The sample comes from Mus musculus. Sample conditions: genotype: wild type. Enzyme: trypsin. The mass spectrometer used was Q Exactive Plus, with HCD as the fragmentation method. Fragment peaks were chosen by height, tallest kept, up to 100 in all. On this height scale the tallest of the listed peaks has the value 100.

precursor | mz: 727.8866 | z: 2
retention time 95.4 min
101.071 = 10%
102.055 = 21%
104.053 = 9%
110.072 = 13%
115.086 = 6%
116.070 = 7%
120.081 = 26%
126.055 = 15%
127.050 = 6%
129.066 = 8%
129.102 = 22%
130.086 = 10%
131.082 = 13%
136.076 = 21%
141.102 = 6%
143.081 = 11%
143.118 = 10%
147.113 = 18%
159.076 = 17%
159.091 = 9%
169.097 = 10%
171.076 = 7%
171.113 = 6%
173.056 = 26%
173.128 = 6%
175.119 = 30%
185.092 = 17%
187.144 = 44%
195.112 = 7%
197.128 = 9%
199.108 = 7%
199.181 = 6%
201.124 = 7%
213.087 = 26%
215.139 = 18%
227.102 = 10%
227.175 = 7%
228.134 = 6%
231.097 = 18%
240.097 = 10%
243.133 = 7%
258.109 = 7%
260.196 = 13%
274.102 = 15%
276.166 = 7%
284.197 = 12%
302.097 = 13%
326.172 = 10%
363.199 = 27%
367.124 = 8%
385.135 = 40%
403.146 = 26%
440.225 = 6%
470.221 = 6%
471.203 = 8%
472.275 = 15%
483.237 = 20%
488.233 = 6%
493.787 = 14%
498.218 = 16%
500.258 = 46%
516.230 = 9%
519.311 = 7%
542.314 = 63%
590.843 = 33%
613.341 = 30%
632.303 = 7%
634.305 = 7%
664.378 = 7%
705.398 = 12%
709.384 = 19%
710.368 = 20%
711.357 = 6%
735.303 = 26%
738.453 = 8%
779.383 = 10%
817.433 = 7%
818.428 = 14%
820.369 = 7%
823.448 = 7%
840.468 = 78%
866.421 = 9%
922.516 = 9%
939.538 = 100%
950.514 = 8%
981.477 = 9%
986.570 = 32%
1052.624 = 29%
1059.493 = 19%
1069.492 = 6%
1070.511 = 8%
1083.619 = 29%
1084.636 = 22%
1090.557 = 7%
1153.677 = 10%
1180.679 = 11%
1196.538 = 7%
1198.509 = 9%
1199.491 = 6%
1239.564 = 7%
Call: GN(+0.98)ETIVNLIHSTR, probability 98%
Modifications: deamidation on N2
Formula: C61H103N19O22
Calculated mass: 1453.7525 Da
Error: +4.2 ppm
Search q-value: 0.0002
Measured neutral mass: 1453.759 Da
Labelled peaks: y1 = 175.119, y2 = 276.166, y3 = 363.199, y4 = 500.258, y5 = 613.341, y7 = 840.468, y8 = 939.538, y9 = 1052.624, y10 = 1153.677, b2 = 173.056, b3 = 302.097, b4 = 403.146, b5 = 516.230, y7-NH3 = 823.448, y8-NH3 = 922.516, b4-H2O = 385.135, b5-H2O = 498.218, a3 = 274.102, a5 = 488.233, imm(E) = 102.055, imm(H) = 110.072